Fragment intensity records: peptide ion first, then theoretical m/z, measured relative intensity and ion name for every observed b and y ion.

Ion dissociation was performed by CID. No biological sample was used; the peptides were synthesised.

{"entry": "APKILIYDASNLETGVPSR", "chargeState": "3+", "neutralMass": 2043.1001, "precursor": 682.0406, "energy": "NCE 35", "masses": [258.150,262.151,262.184,297.192,308.674,359.204,373.196,400.257,410.276,429.738,457.771,458.272,486.759,493.289,515.294,523.360,530.275,565.794,593.827,616.341,623.307,636.444,650.369,704.839,714.890,745.384,765.414,793.925,799.508,817.923,843.459,858.468,874.465,914.535,935.501,938.512,972.511,985.572,987.039,1059.543,1072.604,1130.580,1186.647,1245.607,1299.731,1408.670,1428.773], "heights": [2,9,9,12,6,939,12,1,28,15,16,131,16,17,366,58,17,106,100,457,25,281,314,37,230,425,225,79,114,17,1000,91,8,51,23,3,34,37,18,26,21,3,39,5,20,1,4], "annotation": ["y5^2","y2","b5^2","b3","y6^2","y3","y7^2","b7^2","b4","y8^2","b8^2","y4","y9^2","b9^2","y5","b5","y10^2","y11^2","b11^2","y6","y12^2","b6","b12^2","y13^2","b13^2","y7","b14^2","b15^2","b7","y15^2","b16^2","y8","y16^2","b8","b18^2","y17^2","y9","b9","y18^2","y10","b10","y11","b11","y12","b12","y13","b13"]}

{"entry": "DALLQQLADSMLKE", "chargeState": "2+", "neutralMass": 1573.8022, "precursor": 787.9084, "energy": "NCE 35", "masses": [276.155,300.155,389.239,397.192,413.239,517.763,520.280,541.298,581.792,607.312,638.334,669.357,694.876,714.382,722.339,730.395,782.441,793.376,853.478,906.460,968.505,1034.519,1055.537,1162.577,1186.577,1275.661,1299.661,1388.745,1427.756,1459.782], "heights": [331,251,154,5,198,8,162,138,25,333,220,201,250,473,511,129,3,176,434,275,223,353,171,380,199,152,1000,11,43,1], "annotation": ["y2","b3","y3","y7^2","b4","y9^2","y4","b5","y10^2","y5","y11^2","b6","y12^2","b13^2","y6","y13^2","b7","y7","b8","y8","b9","y9","b10","y10","b11","y11","b12","y12","b13","y13"]}

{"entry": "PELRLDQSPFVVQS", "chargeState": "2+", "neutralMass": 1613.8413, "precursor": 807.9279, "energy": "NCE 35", "masses": [227.103,234.108,333.177,340.187,432.245,470.248,496.288,518.775,579.314,592.309,609.372,638.338,641.843,676.366,691.377,724.399,755.407,759.402,763.398,852.457,891.457,939.489,1006.484,1036.542,1119.568,1183.611,1275.669,1282.679,1381.747,1388.753,1509.806,1517.796], "heights": [2,22,80,18,21,5,51,11,9,206,44,5,829,212,634,211,1000,9,107,216,90,331,17,12,21,147,10,602,471,17,1,2], "annotation": ["b2","y2","y3","b3","y4","b8^2","b4","b9^2","y5","b10^2","b5","y11^2","b11^2","y6","b12^2","b6","b13^2","y13^2","y7","b7","y8","b8","y9","b9","y10","b10","y11","b11","b12","y12","b13","y13"]}

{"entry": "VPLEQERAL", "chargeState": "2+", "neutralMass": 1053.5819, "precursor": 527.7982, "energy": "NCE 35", "masses": [197.128,203.139,244.645,310.213,359.240,373.196,426.732,429.738,439.255,462.251,478.264,488.283,567.314,616.341,696.356,745.384,852.457,858.468,923.495,955.521], "heights": [40,6,1,23,41,2,59,36,44,80,1000,64,20,167,17,206,11,196,7,58], "annotation": ["b2","y2","y4^2","b3","y3","y6^2","b7^2","y7^2","b4","b8^2","y8^2","y4","b5","y5","b6","y6","b7","y7","b8","y8"]}

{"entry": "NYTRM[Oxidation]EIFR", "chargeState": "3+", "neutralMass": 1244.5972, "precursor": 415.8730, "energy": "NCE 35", "masses": [161.597,175.119,218.139,268.135,278.114,282.661,322.187,341.652,356.178,379.161,406.174,434.229,435.271,462.716,484.753,535.262,536.250,564.314,566.284,682.298,711.349,811.340], "heights": [1,5,1,6,122,1,53,7,8,7,19,61,24,11,1000,4,1,12,125,1,5,2], "annotation": ["y2^2","y1","y3^2","b4^2","b2","y4^2","y2","b5^2","y5^2","b3","b6^2","y6^2","y3","b7^2","y7^2","b4","b8^2","y4","y8^2","b5","y5","b6"]}